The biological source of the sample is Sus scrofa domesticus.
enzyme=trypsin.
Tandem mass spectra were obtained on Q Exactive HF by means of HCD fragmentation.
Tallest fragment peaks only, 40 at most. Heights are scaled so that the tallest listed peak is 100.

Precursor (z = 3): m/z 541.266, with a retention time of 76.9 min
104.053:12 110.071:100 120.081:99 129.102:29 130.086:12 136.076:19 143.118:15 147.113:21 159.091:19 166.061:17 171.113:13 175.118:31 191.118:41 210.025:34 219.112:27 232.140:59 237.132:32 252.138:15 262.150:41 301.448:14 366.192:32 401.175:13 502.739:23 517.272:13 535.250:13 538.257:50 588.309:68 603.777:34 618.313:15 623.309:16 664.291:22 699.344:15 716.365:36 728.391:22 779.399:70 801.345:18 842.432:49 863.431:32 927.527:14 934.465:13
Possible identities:
* VHVLWWHESADSR (prob. 99%)
PTMs: none | Theoretical neutral mass: 1620.7797 Da | Share of listed intensity explained: 25% | Cleavages seen: 7 of 12 | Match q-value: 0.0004 | Order taken from the database: V1-H2, V3-W6, S9-A10
Fragment assignments:
104.053 12 ?
110.071 100 immonium H
120.081 99 ?
129.102 29 ?
130.086 12 ?
136.076 19 ?
143.118 15 ?
147.113 21 ?
159.091 19 immonium W
166.061 17 ?
171.113 13 ?
175.118 31 y1
191.118 41 ?
210.025 34 ?
219.112 27 ?
232.140 59 ?
237.132 32 b2
252.138 15 ?
262.150 41 y2
301.448 14 ?
366.192 32 ?
401.175 13 y7^2
502.739 23 ?
517.272 13 ?
535.250 13 y5
538.257 50 ?
588.309 68 ?
603.777 34 ?
618.313 15 ?
623.309 16 b10^2
664.291 22 y6
699.344 15 ?
716.365 36 ?
728.391 22 ?
779.399 70 ?
801.345 18 y7
842.432 49 ?
863.431 32 ?
927.527 14 ?
934.465 13 ?
Probable second peptide in the scan: FAFQAEVNR (2+, m/z 541.27): b2 219.112, y4 517.272, y5 588.309, y6 716.365, y7 863.431, y8 934.465